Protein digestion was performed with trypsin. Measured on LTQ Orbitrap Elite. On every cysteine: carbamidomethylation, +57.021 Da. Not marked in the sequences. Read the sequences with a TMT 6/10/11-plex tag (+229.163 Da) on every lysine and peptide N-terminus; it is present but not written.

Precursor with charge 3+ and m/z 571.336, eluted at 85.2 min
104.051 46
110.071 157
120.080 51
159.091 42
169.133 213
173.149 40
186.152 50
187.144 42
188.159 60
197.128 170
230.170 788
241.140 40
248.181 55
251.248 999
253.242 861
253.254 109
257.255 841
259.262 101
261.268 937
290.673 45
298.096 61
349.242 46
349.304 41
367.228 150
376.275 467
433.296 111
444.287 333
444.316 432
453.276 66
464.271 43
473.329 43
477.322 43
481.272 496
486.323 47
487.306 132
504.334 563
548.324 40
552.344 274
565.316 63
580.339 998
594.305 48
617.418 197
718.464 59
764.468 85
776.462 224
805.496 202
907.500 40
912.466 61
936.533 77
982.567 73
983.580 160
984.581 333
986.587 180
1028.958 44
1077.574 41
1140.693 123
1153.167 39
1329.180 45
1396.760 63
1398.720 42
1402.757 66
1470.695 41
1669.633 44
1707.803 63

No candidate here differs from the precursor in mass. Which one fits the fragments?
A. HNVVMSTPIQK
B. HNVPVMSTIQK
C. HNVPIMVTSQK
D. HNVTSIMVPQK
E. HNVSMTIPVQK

It is B, HNVPVMSTIQK. Matched b and y ions stand at 8 for A, 13 for B, 7 for C, 7 for D and 7 for E.

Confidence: 99%
Assignments:
| m/z | ion |
|---|---|
| 376.28 | y1 |
| 504.33 | y2 |
| 617.42 | y3 |
| 718.46 | y4 |
| 805.50 | y5 |
| 936.53 | y6 |
| 367.23 | b1 |
| 481.27 | b2 |
| 241.14 | b2^2 |
| 580.34 | b3 |
| 290.67 | b3^2 |
| 776.46 | b5 |
| 907.50 | b6 |
| 486.32 | y2-H2O |
| 487.31 | y2-NH3 |
| 1077.57 | b8-H2O |
| 453.28 | a2 |
| 552.34 | a3 |
| 104.05 | immonium M |
| 110.07 | immonium H |
| 230.17 | whole tag |